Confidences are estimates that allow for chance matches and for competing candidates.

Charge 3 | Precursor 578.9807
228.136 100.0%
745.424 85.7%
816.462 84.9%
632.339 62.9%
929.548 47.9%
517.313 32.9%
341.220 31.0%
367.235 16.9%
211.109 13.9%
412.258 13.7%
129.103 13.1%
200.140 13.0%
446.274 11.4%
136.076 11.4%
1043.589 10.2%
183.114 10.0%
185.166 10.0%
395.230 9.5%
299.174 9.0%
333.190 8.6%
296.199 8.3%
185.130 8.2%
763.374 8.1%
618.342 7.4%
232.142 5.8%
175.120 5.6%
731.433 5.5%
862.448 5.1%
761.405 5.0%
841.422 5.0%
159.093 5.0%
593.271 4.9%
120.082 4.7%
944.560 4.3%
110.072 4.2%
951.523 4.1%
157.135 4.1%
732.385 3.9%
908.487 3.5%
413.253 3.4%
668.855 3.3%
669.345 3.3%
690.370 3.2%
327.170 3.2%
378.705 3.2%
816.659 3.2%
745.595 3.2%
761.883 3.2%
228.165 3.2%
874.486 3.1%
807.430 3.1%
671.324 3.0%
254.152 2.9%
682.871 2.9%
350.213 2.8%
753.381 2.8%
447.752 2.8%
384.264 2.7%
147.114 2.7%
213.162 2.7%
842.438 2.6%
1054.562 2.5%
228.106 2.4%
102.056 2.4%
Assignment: ATVHDFLGYLDKVEK, probability 0.90
Monoisotopic mass: 1733.8988 Da
Precursor mass error: +12.3 ppm
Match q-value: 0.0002
Taxon: Acididesulfobacillus acetoxydans
Neutral mass: 1733.920 Da
Ion assignments:
y1-18 129.10
immonium Y 136.08
y5 618.34
y6 731.43
b8 841.42
immonium F 120.08
immonium H 110.07
y8 951.52
y12^2 732.39
b6 671.32
b3-18 254.15
y7^2 447.75
y1 147.11
immonium E 102.06
Probable second peptide in the scan: LNLALDALTGR, 2+, precursor 578.84. Ions: y1 175.12, b2 228.14, y2 232.14, y3 333.19, b3 341.22, b4 412.26, y4 446.27, y5 517.31, y6 632.34, y7 745.42, y8 816.46, y9 929.55, y10 1043.59

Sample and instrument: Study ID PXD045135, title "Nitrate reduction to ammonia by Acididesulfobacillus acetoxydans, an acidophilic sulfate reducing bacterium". The sample under study is from Acididesulfobacillus acetoxydans. Proteolysis: trypsin. The spectra come from Orbitrap Exploris 480, and fragmentation was by HCD.